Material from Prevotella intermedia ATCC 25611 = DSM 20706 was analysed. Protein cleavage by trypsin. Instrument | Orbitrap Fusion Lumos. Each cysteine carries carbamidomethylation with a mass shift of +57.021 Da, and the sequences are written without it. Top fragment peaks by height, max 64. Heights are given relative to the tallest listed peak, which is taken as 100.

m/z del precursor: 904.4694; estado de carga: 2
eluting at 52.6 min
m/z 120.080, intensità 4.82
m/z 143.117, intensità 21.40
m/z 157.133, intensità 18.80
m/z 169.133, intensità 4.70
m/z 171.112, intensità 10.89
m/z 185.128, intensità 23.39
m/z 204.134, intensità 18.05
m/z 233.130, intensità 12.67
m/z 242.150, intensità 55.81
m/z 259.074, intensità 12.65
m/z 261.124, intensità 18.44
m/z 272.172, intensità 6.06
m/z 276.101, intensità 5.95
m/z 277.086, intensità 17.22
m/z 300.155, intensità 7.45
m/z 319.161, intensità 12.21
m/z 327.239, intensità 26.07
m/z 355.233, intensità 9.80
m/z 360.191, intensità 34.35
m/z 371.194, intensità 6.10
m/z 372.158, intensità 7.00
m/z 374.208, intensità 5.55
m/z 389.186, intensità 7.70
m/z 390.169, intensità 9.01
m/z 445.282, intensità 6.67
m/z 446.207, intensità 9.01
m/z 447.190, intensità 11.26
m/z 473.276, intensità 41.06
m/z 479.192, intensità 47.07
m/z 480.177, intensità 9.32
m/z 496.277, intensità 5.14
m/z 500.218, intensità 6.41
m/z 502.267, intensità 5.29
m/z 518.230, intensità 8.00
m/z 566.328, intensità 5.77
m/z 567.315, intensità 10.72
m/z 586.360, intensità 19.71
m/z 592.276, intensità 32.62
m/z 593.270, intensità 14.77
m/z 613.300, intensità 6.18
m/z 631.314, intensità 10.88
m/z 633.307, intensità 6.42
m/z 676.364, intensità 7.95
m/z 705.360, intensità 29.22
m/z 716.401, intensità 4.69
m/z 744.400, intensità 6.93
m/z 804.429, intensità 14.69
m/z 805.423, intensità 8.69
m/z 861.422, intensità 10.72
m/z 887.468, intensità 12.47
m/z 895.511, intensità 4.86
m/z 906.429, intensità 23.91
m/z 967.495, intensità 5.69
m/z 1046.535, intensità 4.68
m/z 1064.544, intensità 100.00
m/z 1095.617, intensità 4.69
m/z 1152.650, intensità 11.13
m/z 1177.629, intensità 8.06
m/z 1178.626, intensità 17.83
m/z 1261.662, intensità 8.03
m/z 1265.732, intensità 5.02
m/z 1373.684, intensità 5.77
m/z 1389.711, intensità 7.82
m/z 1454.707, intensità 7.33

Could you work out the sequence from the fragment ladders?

In neutral form, the 2+ precursor at m/z 904.4694 has a mass of 1806.924 Da.

We read the y series from the C-terminus, starting from water plus a proton (19.018):
y2 204.134: +185.116 = a gap that could be G + K
y3 319.161: +115.027 = D
y4 479.192: +160.031 = C(+57.02)
y5 592.276: +113.084 = L/I
y6 705.360: +113.084 = L/I
y7 804.429: +99.069 = V
y8 967.495: +163.066 = Y
y9 1064.544: +97.049 = P
y10 1177.629: +113.085 = L/I
Intact peptide (MH+) less the final y ion: 630.30 = a gap that this step does not resolve

b ladder (N-terminus first), start = proton (1.007):
b2 185.128: +184.121 = a gap that could be A + L/I
b3 242.150: +57.022 = G
b4 355.233: +113.083 = L/I
b6 631.314: +276.081 = a gap that could be E + M(+15.99)
b7 744.400: +113.086 = L/I

The steps fix <gap 184.121>GL<gap 276.081>LPYVLLCD<gap 185.116>, where a mass stands for residues that they leave open. L = Leu or Ile.

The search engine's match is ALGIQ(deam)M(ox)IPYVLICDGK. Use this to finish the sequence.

184.121 Da is AL, whose residues add up to 184.121.
276.081 Da is Q(deam)M(ox), whose residues add up to 276.078.
185.116 Da is GK, whose residues add up to 185.116.
The peptide's calculated mass is 1806.926 Da.

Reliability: 99%
Peak annotations: 204.134 (y2) | 319.161 (y3) | 479.192 (y4) | 592.276 (y5) | 705.360 (y6) | 804.429 (y7) | 967.495 (y8) | 1064.544 (y9) | 1177.629 (y10) | 185.128 (b2) | 242.150 (b3) | 355.233 (b4) | 631.314 (b6) | 744.400 (b7) | 1046.535 (y9-H2O) | 1389.711 (y12-CH4SO) | 567.315 (b6-CH4SO) | 613.300 (b6-H2O) | 157.133 (a2) | 327.239 (a4) | 716.401 (a7) | 143.117 (internal LG-CO) | 171.112 (internal LG) | 233.130 (internal PY-CO) | 261.124 (internal PY) | 277.086 (internal Q(deam)M(ox)) | 300.155 (internal GIQ(deam)) | 360.191 (internal PYV) | 374.208 (internal IPY) | 390.169 (internal IQ(deam)M(ox)) | 447.190 (internal GIQ(deam)M(ox)) | 473.276 (internal IPYV) | 586.360 (internal PYVLI)